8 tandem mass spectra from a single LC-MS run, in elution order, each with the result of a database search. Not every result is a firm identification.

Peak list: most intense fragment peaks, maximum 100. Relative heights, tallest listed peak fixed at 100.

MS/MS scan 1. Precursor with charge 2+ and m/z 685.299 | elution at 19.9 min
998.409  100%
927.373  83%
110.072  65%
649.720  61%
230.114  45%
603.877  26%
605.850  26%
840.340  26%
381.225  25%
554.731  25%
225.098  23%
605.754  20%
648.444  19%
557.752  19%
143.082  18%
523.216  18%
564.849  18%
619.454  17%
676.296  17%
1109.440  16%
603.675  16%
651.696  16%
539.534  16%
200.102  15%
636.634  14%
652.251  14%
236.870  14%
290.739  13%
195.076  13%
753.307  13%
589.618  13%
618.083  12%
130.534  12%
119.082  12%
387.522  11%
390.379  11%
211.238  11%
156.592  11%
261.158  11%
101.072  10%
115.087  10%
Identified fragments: none made
Peptide: no reliable match

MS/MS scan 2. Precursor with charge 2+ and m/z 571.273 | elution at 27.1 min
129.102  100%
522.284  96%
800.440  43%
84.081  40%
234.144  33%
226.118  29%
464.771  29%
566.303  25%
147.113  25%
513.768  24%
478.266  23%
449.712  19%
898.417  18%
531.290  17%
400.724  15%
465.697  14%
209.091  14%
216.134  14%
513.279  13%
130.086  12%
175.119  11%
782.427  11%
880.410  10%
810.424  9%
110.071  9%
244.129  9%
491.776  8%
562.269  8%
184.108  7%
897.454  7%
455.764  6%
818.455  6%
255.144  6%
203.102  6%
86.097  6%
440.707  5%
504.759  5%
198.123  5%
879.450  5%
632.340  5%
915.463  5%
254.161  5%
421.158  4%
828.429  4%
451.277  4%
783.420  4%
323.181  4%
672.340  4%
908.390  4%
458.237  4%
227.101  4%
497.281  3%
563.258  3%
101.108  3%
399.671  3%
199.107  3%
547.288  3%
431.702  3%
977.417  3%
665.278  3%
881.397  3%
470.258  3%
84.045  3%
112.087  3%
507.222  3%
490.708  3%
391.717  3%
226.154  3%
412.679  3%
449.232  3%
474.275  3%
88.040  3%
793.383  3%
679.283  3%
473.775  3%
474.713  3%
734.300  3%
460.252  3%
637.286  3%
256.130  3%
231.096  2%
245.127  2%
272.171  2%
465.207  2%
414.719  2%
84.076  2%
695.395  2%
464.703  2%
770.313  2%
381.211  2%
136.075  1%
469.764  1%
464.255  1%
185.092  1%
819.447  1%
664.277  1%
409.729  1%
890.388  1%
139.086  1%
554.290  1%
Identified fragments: 84.081 (K-NH3 immonium) | 88.040 (a_1) | 101.108 (K immonium) | 112.087 (R-NH3 immonium) | 129.102 (y_1-H2O) | 130.086 (y_1-NH3) | 147.113 (y_1) | 216.134 (a_2) | 226.118 (b_2-H2O) | 226.154 (int. KP) | 227.101 (b_2-NH3) | 234.144 (y_2) | 244.129 (b_2) | 245.127 (int. PF) | 254.161 (int. PR) | 381.211 (y_3) | 400.724 (y_7-H3PO4^2) | 421.158 (int. PRS(ph)) | 440.707 (y_7-H2O^2) | 449.232 (b_8-H3PO4^2) | 449.712 (y_7^2) | 460.252 (y_4-H2O) | 464.771 (y_8-H3PO4^2) | 478.266 (y_4) | 497.281 (b_4) | 504.759 (y_8-H2O^2) | 522.284 (prec-H3PO4^2) | 547.288 (y_5-H3PO4) | 562.269 (prec-H2O^2) | 566.303 (b_5-H3PO4) | 664.277 (b_5) | 665.278 (int. PRS(ph)PF) | 800.440 (y_7-H3PO4) | 810.424 (b_7-H3PO4) | 880.410 (y_7-H2O) | 881.397 (y_7-NH3) | 890.388 (b_7-H2O) | 897.454 (b_8-H3PO4) | 898.417 (y_7) | 977.417 (b_8-H2O)
Peptide: DKPRS(ph)PFSK [99%]
Share of listed intensity explained: 69%

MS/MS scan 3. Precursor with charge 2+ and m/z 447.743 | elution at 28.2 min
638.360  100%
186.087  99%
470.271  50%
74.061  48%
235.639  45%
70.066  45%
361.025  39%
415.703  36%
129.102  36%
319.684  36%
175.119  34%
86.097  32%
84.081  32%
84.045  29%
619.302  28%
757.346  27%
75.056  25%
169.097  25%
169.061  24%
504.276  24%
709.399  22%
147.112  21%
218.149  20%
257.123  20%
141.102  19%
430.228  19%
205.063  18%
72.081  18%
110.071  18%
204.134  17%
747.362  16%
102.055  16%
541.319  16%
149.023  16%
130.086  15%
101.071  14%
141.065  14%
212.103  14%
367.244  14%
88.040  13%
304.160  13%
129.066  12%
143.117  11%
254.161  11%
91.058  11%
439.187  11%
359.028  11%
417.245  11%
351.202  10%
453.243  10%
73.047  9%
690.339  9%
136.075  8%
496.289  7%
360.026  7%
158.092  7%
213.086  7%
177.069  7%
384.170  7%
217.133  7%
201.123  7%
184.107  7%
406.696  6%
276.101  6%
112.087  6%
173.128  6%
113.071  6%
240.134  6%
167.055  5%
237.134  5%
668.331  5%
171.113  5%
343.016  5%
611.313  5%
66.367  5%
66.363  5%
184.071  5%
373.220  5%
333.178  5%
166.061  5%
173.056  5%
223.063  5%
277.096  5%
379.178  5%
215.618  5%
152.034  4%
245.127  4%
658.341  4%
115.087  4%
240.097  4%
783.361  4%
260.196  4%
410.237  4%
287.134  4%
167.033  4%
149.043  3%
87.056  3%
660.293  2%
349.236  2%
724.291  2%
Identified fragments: 70.066 (P immonium) | 74.061 (T immonium) | 84.045 (Q-NH3 immonium) | 101.071 (Q immonium) | 112.087 (R-NH3 immonium) | 158.092 (a_2) | 169.061 (b_2-NH3) | 175.119 (y_1) | 186.087 (b_2) | 235.639 (y_4^2) | 240.097 (b_3-NH3) | 240.134 (int. APA) | 257.123 (b_3) | 319.684 (y_6^2) | 373.220 (y_3) | 453.243 (y_4-NH3) | 470.271 (y_4) | 638.360 (y_6) | 709.399 (y_7)
Peptide: GQAPAPPTR [99%]
Share of listed intensity explained: 40%

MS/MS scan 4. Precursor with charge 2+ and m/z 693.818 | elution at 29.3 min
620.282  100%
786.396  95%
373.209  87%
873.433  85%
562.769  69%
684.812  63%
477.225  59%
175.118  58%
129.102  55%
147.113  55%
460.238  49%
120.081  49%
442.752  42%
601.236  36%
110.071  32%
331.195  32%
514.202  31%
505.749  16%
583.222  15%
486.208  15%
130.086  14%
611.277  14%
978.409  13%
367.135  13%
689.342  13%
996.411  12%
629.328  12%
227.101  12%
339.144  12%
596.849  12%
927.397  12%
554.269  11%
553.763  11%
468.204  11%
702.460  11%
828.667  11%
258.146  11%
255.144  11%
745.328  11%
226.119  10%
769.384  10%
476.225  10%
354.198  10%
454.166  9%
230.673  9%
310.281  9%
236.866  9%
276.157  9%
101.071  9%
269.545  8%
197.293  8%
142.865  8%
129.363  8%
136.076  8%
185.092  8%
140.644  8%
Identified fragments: 101.071 (Q immonium) | 110.071 (H immonium) | 120.081 (F immonium) | 129.102 (y_1-H2O) | 130.086 (y_1-NH3) | 147.113 (y_1) | 185.092 (int. SP) | 227.101 (int. PE) | 258.146 (y_2-H2O) | 276.157 (y_2) | 339.144 (int. GGHS) | 367.135 (int. N(deam)GGH) | 373.209 (y_3) | 460.238 (y_4) | 486.208 (a_5) | 505.749 (y_9^2) | 514.202 (b_5) | 553.763 (y_11-H2O^2) | 554.269 (y_11-H2O^2+i) | 562.769 (y_11^2) | 583.222 (b_6-H2O) | 601.236 (b_6) | 611.277 (y_12-H2O^2) | 620.282 (y_12^2) | 684.812 (prec-H2O^2) | 689.342 (y_6) | 769.384 (y_7-NH3) | 786.396 (y_7) | 873.433 (y_8) | 927.397 (b_9) | 996.411 (b_10-H2O)
Peptide: FN(deam)GGHSPTQSPEK [99%]
Share of listed intensity explained: 72%

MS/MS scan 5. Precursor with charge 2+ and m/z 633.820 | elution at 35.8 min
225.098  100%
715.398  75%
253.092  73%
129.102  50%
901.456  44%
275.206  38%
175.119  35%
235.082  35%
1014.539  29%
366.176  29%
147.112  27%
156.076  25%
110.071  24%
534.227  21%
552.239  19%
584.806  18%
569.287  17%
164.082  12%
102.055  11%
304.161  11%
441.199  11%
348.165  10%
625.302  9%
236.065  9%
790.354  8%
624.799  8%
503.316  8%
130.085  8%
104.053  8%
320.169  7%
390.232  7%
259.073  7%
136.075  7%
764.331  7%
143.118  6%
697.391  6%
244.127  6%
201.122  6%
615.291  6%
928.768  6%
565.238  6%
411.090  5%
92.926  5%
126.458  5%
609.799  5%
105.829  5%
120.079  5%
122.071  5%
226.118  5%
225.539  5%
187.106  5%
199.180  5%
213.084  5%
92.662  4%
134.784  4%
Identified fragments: 110.071 (H immonium) | 129.102 (y_1-H2O) | 130.085 (y_1-NH3) | 147.112 (y_1) | 213.084 (int. DP) | 225.098 (a_2) | 235.082 (b_2-H2O) | 236.065 (b_2-NH3) | 244.127 (int. DK) | 253.092 (b_2) | 275.206 (y_2) | 348.165 (b_3-H2O) | 366.176 (b_3) | 390.232 (y_3) | 441.199 (int. DPDI) | 503.316 (y_4) | 534.227 (b_5-H2O) | 552.239 (b_5) | 569.287 (int. PDIDK) | 625.302 (prec-NH3^2) | 697.391 (y_6-H2O) | 715.398 (y_6) | 901.456 (y_8) | 1014.539 (y_9)
Peptide: N(deam)HIADPDIDKK [98%]
Share of listed intensity explained: 72%

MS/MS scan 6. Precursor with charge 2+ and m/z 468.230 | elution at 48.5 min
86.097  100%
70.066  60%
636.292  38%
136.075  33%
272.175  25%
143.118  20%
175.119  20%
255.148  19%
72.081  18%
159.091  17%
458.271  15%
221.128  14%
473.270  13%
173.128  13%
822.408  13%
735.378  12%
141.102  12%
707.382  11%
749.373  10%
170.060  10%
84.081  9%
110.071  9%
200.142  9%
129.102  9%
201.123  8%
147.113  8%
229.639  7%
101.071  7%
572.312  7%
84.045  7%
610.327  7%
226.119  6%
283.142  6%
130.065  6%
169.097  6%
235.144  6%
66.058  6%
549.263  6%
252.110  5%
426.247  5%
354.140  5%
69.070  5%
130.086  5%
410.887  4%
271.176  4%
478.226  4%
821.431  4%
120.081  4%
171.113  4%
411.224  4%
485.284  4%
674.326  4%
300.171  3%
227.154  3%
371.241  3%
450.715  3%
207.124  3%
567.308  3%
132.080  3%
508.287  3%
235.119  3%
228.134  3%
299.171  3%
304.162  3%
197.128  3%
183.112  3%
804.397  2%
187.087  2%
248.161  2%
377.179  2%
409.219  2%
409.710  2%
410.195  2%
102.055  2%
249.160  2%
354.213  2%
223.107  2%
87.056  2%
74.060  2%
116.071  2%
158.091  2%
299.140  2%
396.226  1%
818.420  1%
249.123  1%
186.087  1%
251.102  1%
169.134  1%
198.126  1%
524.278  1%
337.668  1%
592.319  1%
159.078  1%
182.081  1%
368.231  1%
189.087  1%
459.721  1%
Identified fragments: 74.060 (T immonium) | 86.097 (L/I immonium) | 158.091 (y_1-NH3) | 159.091 (W immonium) | 175.119 (y_1) | 272.175 (a_2) | 300.171 (b_2) | 377.179 (y_3) | 459.721 (prec-NH3^2) | 478.226 (y_4) | 549.263 (y_5) | 636.292 (y_6) | 749.373 (y_7)
Peptide: WLSATSDR [85%]
Share of listed intensity explained: 31%

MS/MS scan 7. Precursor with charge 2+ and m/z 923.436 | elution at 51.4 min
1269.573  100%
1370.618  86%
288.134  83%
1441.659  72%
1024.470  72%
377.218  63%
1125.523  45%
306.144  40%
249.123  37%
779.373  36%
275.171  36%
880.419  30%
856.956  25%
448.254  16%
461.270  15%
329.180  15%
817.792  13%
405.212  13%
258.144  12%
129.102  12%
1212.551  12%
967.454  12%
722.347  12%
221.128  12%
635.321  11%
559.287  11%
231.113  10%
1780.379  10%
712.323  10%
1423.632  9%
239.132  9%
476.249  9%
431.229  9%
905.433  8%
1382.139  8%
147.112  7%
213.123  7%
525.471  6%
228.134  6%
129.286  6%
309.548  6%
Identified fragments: 129.102 (y_1-H2O) | 147.112 (y_1) | 221.128 (a_2) | 228.134 (int. GVA) | 231.113 (b_2-H2O) | 249.123 (b_2) | 258.144 (y_3-NH3) | 275.171 (y_3) | 288.134 (b_3-H2O) | 306.144 (b_3) | 329.180 (int. TGVA) | 377.218 (a_4) | 405.212 (b_4) | 448.254 (a_5) | 461.270 (y_5) | 476.249 (b_5) | 559.287 (b_6-H2O) | 635.321 (y_6) | 712.323 (y_16-H2O^2) | 722.347 (y_7) | 779.373 (y_8) | 880.419 (y_9) | 967.454 (y_10) | 1024.470 (y_11) | 1125.523 (y_12) | 1212.551 (y_13) | 1269.573 (y_14) | 1370.618 (y_15) | 1423.632 (y_16-H2O) | 1441.659 (y_16)
Peptide: FTGVATGSTGSTGSC(pam)SVGAK [90%]
Share of listed intensity explained: 89%

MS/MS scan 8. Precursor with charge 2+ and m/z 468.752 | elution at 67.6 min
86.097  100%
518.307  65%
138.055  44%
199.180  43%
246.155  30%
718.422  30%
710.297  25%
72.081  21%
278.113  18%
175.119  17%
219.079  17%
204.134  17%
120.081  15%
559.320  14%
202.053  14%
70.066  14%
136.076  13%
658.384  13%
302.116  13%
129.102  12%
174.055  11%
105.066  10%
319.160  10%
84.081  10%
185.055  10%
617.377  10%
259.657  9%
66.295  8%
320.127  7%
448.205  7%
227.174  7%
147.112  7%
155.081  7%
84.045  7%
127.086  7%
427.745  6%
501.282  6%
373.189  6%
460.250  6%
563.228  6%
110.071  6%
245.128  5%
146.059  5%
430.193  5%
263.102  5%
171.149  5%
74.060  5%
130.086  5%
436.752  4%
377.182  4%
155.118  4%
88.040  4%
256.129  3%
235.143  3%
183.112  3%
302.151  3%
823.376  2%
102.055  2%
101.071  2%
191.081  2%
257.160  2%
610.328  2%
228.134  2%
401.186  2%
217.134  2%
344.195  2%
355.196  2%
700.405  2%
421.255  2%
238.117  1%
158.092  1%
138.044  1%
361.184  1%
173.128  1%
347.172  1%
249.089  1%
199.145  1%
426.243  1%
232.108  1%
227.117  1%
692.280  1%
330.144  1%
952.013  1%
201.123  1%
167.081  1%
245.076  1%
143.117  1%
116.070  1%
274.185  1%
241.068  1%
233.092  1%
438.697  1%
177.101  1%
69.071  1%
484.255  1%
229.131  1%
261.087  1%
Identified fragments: 70.066 (P immonium) | 72.081 (V immonium) | 74.060 (T immonium) | 120.081 (F immonium) | 155.081 (b_2-CH4SO) | 158.092 (y_1-NH3) | 175.119 (y_1) | 191.081 (a_2) | 219.079 (b_2) | 256.129 (b_3-CH4SO) | 257.160 (y_2-NH3) | 259.657 (y_4^2) | 274.185 (y_2) | 302.116 (b_3-H2O) | 320.127 (b_3) | 344.195 (int. VPF) | 355.196 (b_4-CH4SO) | 401.186 (b_4-H2O) | 421.255 (y_3) | 436.752 (prec-CH4SO^2) | 501.282 (y_4-NH3) | 518.307 (y_4) | 617.377 (y_5) | 718.422 (y_6)
Peptide: AM(ox)TVPFVR [99%]
Share of listed intensity explained: 31%

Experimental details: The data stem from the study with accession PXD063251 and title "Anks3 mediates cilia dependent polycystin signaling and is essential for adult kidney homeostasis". The biological material was derived from Mus musculus. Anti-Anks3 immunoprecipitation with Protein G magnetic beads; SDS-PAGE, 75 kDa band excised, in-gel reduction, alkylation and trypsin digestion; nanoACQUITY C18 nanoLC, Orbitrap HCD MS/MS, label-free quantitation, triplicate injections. Conditions of this sample: strain: Pkd1 flox/flox; Pax8rtTA; TetOCre; material: primary kidney cell culture; extract: anti-Anks3 immunoprecipitate, 75 kDa gel band. Digestion protease: trypsin. Instrument | Q Exactive Plus.